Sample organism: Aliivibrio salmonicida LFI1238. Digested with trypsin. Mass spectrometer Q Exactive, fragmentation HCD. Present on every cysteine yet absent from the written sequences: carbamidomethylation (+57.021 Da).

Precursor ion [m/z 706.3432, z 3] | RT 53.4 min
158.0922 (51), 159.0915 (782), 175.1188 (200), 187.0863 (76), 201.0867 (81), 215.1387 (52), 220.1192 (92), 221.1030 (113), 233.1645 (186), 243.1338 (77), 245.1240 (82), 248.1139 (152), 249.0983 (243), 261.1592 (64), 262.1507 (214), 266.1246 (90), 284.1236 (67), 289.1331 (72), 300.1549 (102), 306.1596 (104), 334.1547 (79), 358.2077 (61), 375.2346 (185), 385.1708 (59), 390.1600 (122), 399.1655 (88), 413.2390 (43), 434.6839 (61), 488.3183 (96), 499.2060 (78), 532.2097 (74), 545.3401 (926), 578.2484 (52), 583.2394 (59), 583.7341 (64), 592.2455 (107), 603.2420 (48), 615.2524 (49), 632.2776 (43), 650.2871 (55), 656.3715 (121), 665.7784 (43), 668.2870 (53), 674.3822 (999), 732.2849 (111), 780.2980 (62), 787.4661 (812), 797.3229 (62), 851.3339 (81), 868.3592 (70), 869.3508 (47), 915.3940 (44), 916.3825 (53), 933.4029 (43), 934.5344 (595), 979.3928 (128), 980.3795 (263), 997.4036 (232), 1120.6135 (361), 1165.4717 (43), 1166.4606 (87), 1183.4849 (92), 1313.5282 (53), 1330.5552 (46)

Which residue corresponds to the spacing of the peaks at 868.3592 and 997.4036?
The step is 129.0444; glutamate (E) has residue mass 129.0426 and matches it.

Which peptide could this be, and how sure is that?
QHPGETM[+15.9949]AEWFIEGLLSR [0.99]

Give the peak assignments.
y1-NH3 = 158.0922; imm(W) = 159.0915; y1 = 175.1188; internal AE = 201.0867; internal IE-CO = 215.1387; internal FI-CO = 233.1645; internal IE = 243.1338; y2-NH3 = 245.1240; b2-H2O = 248.1139; b2-NH3 = 249.0983; internal FI = 261.1592; y2 = 262.1507; b2 = 266.1246; internal PGE = 284.1236; internal IEG = 300.1549; internal WF-CO = 306.1596; internal WF = 334.1547; y3-NH3 = 358.2077; y3 = 375.2346; internal PGET = 385.1708; b7-H2O++ = 390.1600; b7++ = 399.1655; internal IEGL = 413.2390; b8++ = 434.6839; y4 = 488.3183; b9++ = 499.2060; b5-NH3 = 532.2097; y5 = 545.3401; b10-H2O++ = 583.2394; b10-NH3++ = 583.7341; b10++ = 592.2455; internal PGETM[+15.9949]A = 603.2420; b6-H2O = 632.2776; b6 = 650.2871; y6-H2O = 656.3715; b11++ = 665.7784; y6 = 674.3822; b7-NH3 = 780.2980; y7 = 787.4661; b7 = 797.3229; b8-NH3 = 851.3339; b8 = 868.3592; b9-CH4SO = 933.4029; y8 = 934.5344; b9-H2O = 979.3928; b9-NH3 = 980.3795; b9 = 997.4036; y9 = 1120.6135; b10-H2O = 1165.4717; b10-NH3 = 1166.4606; b10 = 1183.4849; b11-NH3 = 1313.5282; b11 = 1330.5552

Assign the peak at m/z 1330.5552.
The ion b11 gives the peak at m/z 1330.5552; it corresponds to the first 11 residues (QHPGETMAEWF), charge 1+.